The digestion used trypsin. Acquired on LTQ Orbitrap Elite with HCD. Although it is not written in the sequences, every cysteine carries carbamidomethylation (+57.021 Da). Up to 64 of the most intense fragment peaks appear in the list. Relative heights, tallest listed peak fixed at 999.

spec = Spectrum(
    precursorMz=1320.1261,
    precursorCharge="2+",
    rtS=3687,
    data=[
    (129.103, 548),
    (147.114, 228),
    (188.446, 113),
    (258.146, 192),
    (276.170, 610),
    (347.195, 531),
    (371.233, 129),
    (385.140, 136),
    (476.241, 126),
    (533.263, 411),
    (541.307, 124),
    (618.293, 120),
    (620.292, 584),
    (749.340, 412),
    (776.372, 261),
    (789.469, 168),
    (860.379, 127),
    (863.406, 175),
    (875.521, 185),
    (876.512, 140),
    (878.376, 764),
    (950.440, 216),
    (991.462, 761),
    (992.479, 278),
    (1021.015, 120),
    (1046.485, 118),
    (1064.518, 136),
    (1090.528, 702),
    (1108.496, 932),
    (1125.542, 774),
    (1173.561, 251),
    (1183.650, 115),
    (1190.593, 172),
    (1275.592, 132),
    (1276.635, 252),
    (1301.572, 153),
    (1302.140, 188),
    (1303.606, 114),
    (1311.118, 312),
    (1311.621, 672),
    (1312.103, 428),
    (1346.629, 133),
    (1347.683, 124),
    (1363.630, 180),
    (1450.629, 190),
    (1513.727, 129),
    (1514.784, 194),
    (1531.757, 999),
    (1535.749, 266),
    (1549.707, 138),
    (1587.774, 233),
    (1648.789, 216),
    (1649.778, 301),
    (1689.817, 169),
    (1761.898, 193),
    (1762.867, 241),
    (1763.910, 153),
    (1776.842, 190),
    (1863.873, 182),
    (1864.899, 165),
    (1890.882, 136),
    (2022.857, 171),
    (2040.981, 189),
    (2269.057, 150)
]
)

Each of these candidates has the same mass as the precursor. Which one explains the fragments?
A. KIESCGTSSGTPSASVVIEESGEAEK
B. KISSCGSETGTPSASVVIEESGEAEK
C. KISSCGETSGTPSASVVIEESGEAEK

Candidate A, KIESCGTSSGTPSASVVIEESGEAEK.

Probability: 99%
Assigned peaks:
- 147.114: y1
- 347.195: y3
- 476.241: y4
- 533.263: y5
- 620.292: y6
- 749.340: y7
- 878.376: y8
- 991.462: y9
- 1090.528: y10
- 1276.635: y12
- 1347.683: y13
- 1531.757: y15
- 1689.817: y17
- 1776.842: y18
- 1863.873: y19
- 2269.057: y23
- 371.233: b3
- 618.293: b5
- 776.372: b7
- 863.406: b8
- 950.440: b9
- 1108.496: b11
- 1363.630: b14
- 1450.629: b15
- 1549.707: b16
- 1648.789: b17
- 1761.898: b18
- 1890.882: b19
- 129.103: y1-18
- 258.146: y2-18
- 860.379: y8-18
- 1513.727: y15-18
- 1173.561: b24-18^2
- 1311.118: prec-18^2
- 1311.621: prec-17^2
- 1649.778: b17 13C